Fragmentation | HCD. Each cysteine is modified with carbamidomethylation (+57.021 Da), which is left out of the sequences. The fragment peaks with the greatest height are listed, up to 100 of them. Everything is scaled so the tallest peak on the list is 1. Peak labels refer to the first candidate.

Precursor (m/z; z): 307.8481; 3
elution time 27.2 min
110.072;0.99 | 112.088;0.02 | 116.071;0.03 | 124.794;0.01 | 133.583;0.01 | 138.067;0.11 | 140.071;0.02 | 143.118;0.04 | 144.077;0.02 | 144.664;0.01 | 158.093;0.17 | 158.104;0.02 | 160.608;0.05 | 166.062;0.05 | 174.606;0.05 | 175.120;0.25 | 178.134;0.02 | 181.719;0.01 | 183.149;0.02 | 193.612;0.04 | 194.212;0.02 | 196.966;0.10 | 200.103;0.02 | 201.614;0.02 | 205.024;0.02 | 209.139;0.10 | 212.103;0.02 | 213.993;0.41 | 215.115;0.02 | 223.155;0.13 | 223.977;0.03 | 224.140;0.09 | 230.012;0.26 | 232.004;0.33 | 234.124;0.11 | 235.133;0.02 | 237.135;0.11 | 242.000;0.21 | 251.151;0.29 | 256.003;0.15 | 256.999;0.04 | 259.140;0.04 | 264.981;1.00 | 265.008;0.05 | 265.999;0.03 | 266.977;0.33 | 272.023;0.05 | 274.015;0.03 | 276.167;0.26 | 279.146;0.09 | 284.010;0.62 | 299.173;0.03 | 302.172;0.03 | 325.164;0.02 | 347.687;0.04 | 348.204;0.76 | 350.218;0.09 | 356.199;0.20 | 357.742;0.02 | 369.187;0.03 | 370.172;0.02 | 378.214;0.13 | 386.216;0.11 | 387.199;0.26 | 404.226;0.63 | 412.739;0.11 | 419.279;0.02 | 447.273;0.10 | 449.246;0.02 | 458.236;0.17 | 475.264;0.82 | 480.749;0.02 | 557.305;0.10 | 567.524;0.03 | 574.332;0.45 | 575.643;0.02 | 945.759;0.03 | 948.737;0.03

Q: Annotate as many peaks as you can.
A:
175.12,y_1
276.17,y_2
404.23,y_3
475.26,y_4
574.33,y_5
356.20,y_6²⁺
412.74,y_7²⁺
348.20,b_3
174.61,b_3²⁺
447.27,b_4
224.14,b_4²⁺
158.09,y_1-NH3
259.14,y_2-NH3
386.22,y_3-H2O
387.20,y_3-NH3
193.61,y_3-H2O²⁺
458.24,y_4-NH3
557.31,y_5-NH3
347.69,y_6-NH3²⁺
183.15,a_2
419.28,a_4
302.17,p-NH3³⁺
200.10,AQ internal
209.14,HV-CO internal
223.16,LH-CO internal
237.14,HV internal
251.15,LH internal
299.17,VAQ internal
350.22,LHV internal
110.07,Imm-H
112.09,Imm-R-NH3

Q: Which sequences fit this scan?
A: PLHVAQTR 99%

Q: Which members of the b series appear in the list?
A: b3 and b4.